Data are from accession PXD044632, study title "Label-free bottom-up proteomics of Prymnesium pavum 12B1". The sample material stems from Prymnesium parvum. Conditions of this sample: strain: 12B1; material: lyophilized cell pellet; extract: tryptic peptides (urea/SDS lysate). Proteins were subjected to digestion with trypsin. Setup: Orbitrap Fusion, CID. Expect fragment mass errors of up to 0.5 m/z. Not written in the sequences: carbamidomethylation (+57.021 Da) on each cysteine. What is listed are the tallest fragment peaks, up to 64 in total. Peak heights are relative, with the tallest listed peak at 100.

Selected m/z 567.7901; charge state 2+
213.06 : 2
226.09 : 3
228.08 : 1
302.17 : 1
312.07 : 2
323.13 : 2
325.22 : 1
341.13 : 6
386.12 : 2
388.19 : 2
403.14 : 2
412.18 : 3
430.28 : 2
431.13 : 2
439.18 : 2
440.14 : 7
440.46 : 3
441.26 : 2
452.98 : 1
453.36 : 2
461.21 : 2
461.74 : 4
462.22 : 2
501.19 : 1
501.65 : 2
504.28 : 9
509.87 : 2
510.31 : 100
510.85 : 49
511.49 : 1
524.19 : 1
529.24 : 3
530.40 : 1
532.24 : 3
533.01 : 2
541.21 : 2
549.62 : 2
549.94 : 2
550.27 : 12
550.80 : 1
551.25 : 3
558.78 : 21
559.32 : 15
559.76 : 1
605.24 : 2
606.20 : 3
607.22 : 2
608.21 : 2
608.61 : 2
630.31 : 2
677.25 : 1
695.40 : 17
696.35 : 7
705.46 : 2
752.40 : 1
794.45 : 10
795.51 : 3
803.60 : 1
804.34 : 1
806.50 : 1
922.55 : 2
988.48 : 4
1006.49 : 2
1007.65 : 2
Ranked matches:
1. DPQVSFEGKK - 0.99
Modifications: none; Mass error: -5.3 ppm; Intensity explained: 53%; Bond coverage: 7 of 9; Protein match: Nucleoside-diphosphate kinase (AB1Y20_009877, A0AB34K7T1); Residues: 171-180; Organism: Prymnesium parvum; Stretches of unproven order: E7-K9
Peak labels:
213.06 : 2 "unassigned"
226.09 : 3 "unassigned"
228.08 : 1 "unassigned"
302.17 : 1 "unassigned"
312.07 : 2 "unassigned"
323.13 : 2 "unassigned"
325.22 : 1 "unassigned"
341.13 : 6 "b3+"
386.12 : 2 "unassigned"
388.19 : 2 "unassigned"
403.14 : 2 "unassigned"
412.18 : 3 "a4+"
430.28 : 2 "unassigned"
431.13 : 2 "unassigned"
439.18 : 2 "unassigned"
440.14 : 7 "b4+"
440.46 : 3 "unassigned"
441.26 : 2 "unassigned"
452.98 : 1 "unassigned"
453.36 : 2 "unassigned"
461.21 : 2 "y4+"
461.74 : 4 "y8++"
462.22 : 2 "unassigned"
501.19 : 1 "unassigned"
501.65 : 2 "unassigned"
504.28 : 9 "unassigned"
509.87 : 2 "unassigned"
510.31 : 100 "y9++"
510.85 : 49 "unassigned"
511.49 : 1 "unassigned"
524.19 : 1 "unassigned"
529.24 : 3 "unassigned"
530.40 : 1 "unassigned"
532.24 : 3 "unassigned"
533.01 : 2 "unassigned"
541.21 : 2 "unassigned"
549.62 : 2 "unassigned"
549.94 : 2 "unassigned"
550.27 : 12 "unassigned"
550.80 : 1 "unassigned"
551.25 : 3 "unassigned"
558.78 : 21 "prec-H2O++"
559.32 : 15 "unassigned"
559.76 : 1 "unassigned"
605.24 : 2 "unassigned"
606.20 : 3 "unassigned"
607.22 : 2 "unassigned"
608.21 : 2 "y5+"
608.61 : 2 "unassigned"
630.31 : 2 "unassigned"
677.25 : 1 "unassigned"
695.40 : 17 "y6+"
696.35 : 7 "y6+ iso1"
705.46 : 2 "unassigned"
752.40 : 1 "unassigned"
794.45 : 10 "y7+"
795.51 : 3 "y7+ iso1"
803.60 : 1 "unassigned"
804.34 : 1 "unassigned"
806.50 : 1 "unassigned"
922.55 : 2 "y8+"
988.48 : 4 "b9+"
1006.49 : 2 "unassigned"
1007.65 : 2 "unassigned"